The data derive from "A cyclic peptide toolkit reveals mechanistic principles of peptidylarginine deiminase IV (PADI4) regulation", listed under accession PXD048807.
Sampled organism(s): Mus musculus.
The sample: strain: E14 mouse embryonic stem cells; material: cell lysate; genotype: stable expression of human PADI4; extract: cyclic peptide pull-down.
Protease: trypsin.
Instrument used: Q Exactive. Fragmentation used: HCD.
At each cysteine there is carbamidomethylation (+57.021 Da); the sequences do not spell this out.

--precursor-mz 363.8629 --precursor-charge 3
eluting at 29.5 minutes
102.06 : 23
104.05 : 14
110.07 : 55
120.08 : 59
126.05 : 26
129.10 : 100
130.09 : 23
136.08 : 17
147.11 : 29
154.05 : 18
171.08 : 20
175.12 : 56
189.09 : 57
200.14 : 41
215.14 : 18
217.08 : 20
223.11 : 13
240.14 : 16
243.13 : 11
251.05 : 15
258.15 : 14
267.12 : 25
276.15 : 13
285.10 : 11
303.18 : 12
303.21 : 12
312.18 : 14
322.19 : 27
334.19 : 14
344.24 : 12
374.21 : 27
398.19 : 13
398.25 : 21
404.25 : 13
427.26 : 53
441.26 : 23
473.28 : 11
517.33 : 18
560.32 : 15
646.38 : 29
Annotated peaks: 147.11 is y1 +K; 276.15 is y2 +E; 404.25 is y3 +K; 517.33 is y4 +L; 646.38 is y5 +E; 217.08 is b2 +SE; 129.10 is y1-H2O; 130.09 is y1-NH3; 258.15 is y2-H2O; 189.09 is a2; 102.06 is imm(E)
Peptide call: SENLELKEK (prob. 99%)
Monoisotopic mass: 1088.5714 Da | Precursor mass error: -4.1 ppm | Matched intensity: 34% | Cleavages seen: 6 of 8 | Protein match: Centromere-associated protein E (Cenpe, Q6RT24) | Position in protein: 649-657 | Order not fixed by the main ion series: S1-E2, N3-L4
Probable second peptide in the scan: RVAAMSVAQR, charge 3, m/z 363.54; its peaks: 175.12 is y1; 303.18 is y2; 374.21 is y3; 398.25 is b4; 473.28 is y4; 560.32 is y5